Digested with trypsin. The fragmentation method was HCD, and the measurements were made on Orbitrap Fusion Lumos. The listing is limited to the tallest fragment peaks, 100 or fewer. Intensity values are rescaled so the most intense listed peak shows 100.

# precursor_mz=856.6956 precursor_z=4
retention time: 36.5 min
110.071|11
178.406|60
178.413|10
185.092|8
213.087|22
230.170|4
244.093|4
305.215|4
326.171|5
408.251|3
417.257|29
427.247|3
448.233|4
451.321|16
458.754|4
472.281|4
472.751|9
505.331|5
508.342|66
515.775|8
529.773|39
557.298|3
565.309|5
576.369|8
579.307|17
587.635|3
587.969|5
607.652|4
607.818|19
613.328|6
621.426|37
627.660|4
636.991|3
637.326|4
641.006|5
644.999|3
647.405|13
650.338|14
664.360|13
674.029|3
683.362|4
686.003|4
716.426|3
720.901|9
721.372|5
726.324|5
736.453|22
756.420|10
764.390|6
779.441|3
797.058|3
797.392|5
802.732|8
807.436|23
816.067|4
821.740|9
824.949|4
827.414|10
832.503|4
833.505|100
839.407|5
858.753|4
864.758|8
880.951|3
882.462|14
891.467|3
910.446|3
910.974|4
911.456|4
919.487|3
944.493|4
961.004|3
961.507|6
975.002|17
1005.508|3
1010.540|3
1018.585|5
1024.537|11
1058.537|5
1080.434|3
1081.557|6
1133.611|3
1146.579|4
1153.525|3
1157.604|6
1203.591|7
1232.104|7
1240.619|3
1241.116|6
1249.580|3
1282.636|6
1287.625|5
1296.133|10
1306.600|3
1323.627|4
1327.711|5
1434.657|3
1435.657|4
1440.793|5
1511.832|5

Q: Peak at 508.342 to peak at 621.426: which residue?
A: The two peaks differ by 113.084; this matches leucine or isoleucine (L/I), residue mass 113.084.

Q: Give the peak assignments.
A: 451.321 -> y1 +K(+304.21); 508.342 -> y2 +G; 621.426 -> y3 +L; 736.453 -> y4 +D; 833.505 -> y5 +P; 417.257 -> y5^2; 1018.585 -> y7 +GQ; 1133.611 -> y8 +D; 505.331 -> b2 +(+304.21)-SI; 576.369 -> b3 +A; 647.405 -> b4 +A; 807.436 -> b5 +C(+57.02); 944.493 -> b6 +H; 472.751 -> b6^2; 1058.537 -> b7 +N; 529.773 -> b7^2; 1157.604 -> b8 +V; 579.307 -> b8^2; 607.818 -> b9^2 +G; 1327.711 -> b10 +L; 664.360 -> b10^2; 1440.793 -> b11 +L; 720.901 -> b11^2; 1511.832 -> b12 +A; 756.420 -> b12^2; 824.949 -> b13^2 +H; 882.462 -> b14^2 +D; 910.974 -> b15^2 +G; 607.652 -> b15^3; 975.002 -> b16^2 +Q; 650.338 -> b16^3; 1024.537 -> b17^2 +V; 683.362 -> b17^3; 1081.557 -> b18^2 +N; 721.372 -> b18^3; 764.390 -> b19^3 +E; 1203.591 -> b20^2 +D; 802.732 -> b20^3; 1232.104 -> b21^2 +G; 821.740 -> b21^3; 1296.133 -> b22^2 +Q; 408.251 -> y5-H2O^2; 472.281 -> y6-H2O^2; 1287.625 -> b22-NH3^2; 779.441 -> a5; 185.092 -> int(PD-CO); 213.087 -> int(PD); 244.093 -> int(NE); 326.171 -> int(PDL); 110.071 -> immonium H; 305.215 -> intact tag

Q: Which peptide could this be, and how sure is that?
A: (+304.21)-SIAAC(+57.02)HNVGLLAHDGQVNEDGQPDLGK(+304.21) [0.99]

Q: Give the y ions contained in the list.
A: y1, y2, y3, y4, y5, y7 and y8.

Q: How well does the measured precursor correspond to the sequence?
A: m/z (calc) = 856.6947; error = +1.0 ppm.